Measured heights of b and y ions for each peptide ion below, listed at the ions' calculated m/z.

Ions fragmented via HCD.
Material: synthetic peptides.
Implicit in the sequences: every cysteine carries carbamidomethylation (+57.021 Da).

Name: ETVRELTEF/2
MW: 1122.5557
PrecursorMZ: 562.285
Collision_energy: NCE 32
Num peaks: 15
166.09 999 y1+
231.10 200 b2+
295.13 40 y2+
308.16 10 b5++
396.18 40 y3+
415.22 10 b7++
479.75 40 b8++
486.27 70 b4+
615.31 140 b5+
728.39 320 b6+
794.40 140 y6+
829.44 440 b7+
893.47 130 y7+
958.48 639 b8+
994.52 30 y8+

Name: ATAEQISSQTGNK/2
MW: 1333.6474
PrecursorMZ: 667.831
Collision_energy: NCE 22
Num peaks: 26
147.11 60 y1+
173.09 100 b2+
244.13 40 b3+
261.16 50 y2+
318.18 150 y3+
373.17 220 b4+
419.22 170 y4+
481.75 50 y9++
501.23 260 b5+
546.27 80 y10++
547.28 70 y5+
581.79 240 y11++
614.31 430 b6+
632.31 70 y12++
634.32 300 y6+
701.35 110 b7+
721.35 999 y7+
788.38 30 b8+
834.43 430 y8+
916.44 50 b9+
962.49 250 y9+
1017.48 50 b10+
1074.51 20 b11+
1091.53 110 y10+
1162.57 90 y11+
1188.55 30 b12+

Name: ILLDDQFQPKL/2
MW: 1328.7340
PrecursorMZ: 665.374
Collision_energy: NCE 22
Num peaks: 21
132.10 20 y1+
227.18 589 b2+
260.20 40 y2+
340.26 100 b3+
357.25 599 y3+
455.29 50 b4+
485.31 90 y4+
552.29 260 y9++
570.31 30 b5+
599.83 40 b10++
608.83 140 y10++
632.38 60 y5+
698.37 40 b6+
760.44 50 y6+
845.44 60 b7+
875.46 130 y7+
973.50 310 b8+
990.49 440 y8+
1070.55 20 b9+
1103.57 999 y9+
1216.66 90 y10+

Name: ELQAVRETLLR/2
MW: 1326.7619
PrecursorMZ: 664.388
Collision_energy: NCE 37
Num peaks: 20
175.12 999 y1+
243.13 100 b2+
288.20 80 y2+
371.19 140 b3+
394.24 30 y6++
401.29 60 y3+
442.23 80 b4+
443.78 40 y7++
464.25 20 b8++
479.30 50 y8++
502.33 260 y4+
541.30 20 b5+
543.32 100 y9++
599.87 509 y10++
631.38 230 y5+
697.40 80 b6+
826.44 90 b7+
927.49 120 b8+
1040.57 270 b9+
1153.66 280 b10+

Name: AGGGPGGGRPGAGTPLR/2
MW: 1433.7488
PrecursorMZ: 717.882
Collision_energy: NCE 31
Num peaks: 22
175.12 786 y1+
243.11 65 b4+
340.16 33 b5+
385.26 213 y3+
397.18 49 b6+
454.20 49 b7+
462.77 49 y9++
486.30 49 y4+
525.76 49 b14++
543.32 98 y5+
574.28 33 b15++
596.83 147 y13++
630.83 49 b16++
653.85 98 y15++
667.33 524 b9+
671.38 33 y7+
682.36 33 y16++
768.44 999 y8+
892.44 33 b12+
949.46 49 b13+
1050.51 360 b14+
1260.64 393 b16+